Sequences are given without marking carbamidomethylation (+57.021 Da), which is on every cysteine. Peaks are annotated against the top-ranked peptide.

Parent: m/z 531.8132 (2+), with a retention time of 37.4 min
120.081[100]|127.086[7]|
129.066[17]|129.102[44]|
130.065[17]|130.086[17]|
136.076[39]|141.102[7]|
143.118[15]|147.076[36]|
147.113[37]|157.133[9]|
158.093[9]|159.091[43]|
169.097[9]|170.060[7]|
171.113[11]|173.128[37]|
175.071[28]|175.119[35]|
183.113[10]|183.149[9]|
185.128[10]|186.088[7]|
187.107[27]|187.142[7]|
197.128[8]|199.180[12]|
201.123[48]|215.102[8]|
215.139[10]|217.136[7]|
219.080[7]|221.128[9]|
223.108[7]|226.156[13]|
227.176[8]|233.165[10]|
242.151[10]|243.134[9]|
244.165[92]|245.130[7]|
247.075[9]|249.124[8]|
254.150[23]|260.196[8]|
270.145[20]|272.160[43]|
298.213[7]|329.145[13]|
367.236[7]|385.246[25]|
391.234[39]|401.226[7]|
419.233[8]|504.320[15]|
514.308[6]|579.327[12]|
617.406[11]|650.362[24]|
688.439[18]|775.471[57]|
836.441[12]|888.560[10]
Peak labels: y1 +K 147.113, y2 +P 244.165, y3 +F 391.234, y4 +L 504.320, y5 +L 617.406, y6 +A 688.439, y7 +S 775.471, y8 +I 888.560, b2 +SS 175.071, y1-H2O 129.102, y1-NH3 130.086, y2-H2O 226.156, b3-H2O 270.145, a2 147.076, internal ISA-H2O 254.150, internal ISA 272.160, internal ALL 298.213, internal ISAL 385.246, immonium F 120.081
ID: SSISALLFPK
Posterior probability: 99%
Modified residues: none
Molecular formula: C50H83N11O14
Precursor error: -0.2 ppm
Bonds covered: 8 of 9
From protein: Solute carrier family 38 member 4 (SLC38A4, A0A8V0YM52)
Residues: 445-454
Precursor neutral mass: 1061.612 Da
Order taken from the database: none

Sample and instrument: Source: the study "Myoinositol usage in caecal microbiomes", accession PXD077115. Sample organism: Gallus gallus. Sample conditions: material: enrichment culture cell pellet from caecal digesta; treatment: 13C-labelled myo-inositol, 1 mM; dose: 1 mM; time: 8 hour incubation; medium: anaerobic minimal medium, 39 °C. Peptides were generated by digestion with trypsin. The instrument in this experiment was Q Exactive HF; ions were fragmented by HCD.